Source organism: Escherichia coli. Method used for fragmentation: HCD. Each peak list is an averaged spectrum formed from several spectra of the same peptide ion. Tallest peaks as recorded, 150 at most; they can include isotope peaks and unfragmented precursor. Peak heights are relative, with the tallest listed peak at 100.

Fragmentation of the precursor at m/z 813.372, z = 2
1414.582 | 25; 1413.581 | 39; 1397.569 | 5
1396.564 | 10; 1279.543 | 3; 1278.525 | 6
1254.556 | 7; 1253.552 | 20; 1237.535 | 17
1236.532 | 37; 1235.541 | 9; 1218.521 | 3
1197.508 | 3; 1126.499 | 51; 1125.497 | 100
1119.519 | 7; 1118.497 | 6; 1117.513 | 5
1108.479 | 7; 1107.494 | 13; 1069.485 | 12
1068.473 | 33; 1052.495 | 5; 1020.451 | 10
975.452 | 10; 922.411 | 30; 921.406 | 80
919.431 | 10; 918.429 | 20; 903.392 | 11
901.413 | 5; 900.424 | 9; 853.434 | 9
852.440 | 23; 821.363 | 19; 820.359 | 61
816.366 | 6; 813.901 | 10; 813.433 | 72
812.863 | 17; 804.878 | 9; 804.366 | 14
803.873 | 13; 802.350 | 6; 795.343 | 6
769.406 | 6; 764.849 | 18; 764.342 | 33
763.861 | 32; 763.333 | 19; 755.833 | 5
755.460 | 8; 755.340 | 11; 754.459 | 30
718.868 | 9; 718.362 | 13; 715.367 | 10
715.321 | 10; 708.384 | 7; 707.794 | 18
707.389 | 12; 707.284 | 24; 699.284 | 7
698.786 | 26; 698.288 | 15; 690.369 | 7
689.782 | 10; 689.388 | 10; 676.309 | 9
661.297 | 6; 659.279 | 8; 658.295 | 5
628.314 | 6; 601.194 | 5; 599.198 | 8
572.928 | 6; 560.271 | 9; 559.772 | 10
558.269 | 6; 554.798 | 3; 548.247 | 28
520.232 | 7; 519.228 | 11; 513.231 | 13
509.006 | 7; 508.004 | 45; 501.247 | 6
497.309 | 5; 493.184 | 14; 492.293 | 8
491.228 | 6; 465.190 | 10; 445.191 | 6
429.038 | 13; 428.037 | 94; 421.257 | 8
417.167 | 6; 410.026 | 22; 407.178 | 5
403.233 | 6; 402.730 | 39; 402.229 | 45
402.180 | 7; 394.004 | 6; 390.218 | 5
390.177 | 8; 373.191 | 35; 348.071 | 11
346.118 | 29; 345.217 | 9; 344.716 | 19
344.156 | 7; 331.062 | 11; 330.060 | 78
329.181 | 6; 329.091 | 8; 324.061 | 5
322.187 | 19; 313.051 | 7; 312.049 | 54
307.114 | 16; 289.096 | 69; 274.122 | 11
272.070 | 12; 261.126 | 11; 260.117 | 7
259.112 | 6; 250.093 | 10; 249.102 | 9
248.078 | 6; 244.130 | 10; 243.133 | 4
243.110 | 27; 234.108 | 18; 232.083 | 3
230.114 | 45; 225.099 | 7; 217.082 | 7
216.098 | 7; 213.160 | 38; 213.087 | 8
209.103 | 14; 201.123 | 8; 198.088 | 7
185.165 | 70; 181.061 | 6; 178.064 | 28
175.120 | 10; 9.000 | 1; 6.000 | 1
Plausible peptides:
1. VIC(cam)QGFTGSQGTFHS (99%)
Formula: C70H104N20O23S | Calculated mass: 1624.7304 Da | Intensity explained: 42% | Cleavages seen: 12 of 14 | Source protein: Succinate--CoA ligase [ADP-forming] subunit alpha (sucD, P0AGE9) | Residues: 11-25 | Species: Escherichia coli | Stretches of unproven order: V1-I2, H14-S15
Assignments:
185.165 a2
198.088 int SQ-H2O
213.160 b2
216.098 int SQ
225.099 y2-H2O
243.110 y2
274.122 int IC(cam)
289.096 int C(cam)Q
346.118 int C(cam)QG
373.191 b3
390.177 y3
402.180 int IC(cam)Q
491.228 y4
493.184 int C(cam)QGF
501.247 b4
548.247 y5
558.269 b5
658.295 y6-H2O
659.279 y6-NH3
676.309 y6
698.288 y13-H2O++
698.786 y13-NH3++
699.284 y13-NH3++ iso1
763.333 y7
802.350 y8-H2O
804.366 precursor-H2O++
804.878 precursor-H2O++ iso1
820.359 y8
821.363 y8 iso1
903.392 y9-H2O
921.406 y9
922.411 y9 iso1
1068.473 y10
1069.485 y10 iso1
1107.494 y11-H2O
1108.479 y11-NH3
1117.513 b11-H2O
1118.497 b11-NH3
1119.519 b11-NH3 iso1
1125.497 y11
1126.499 y11 iso1
1235.541 y12-H2O
1253.552 y12
1254.556 y12 iso1
1396.564 y13-NH3
1397.569 y13-NH3 iso1
1413.581 y13
1414.582 y13 iso1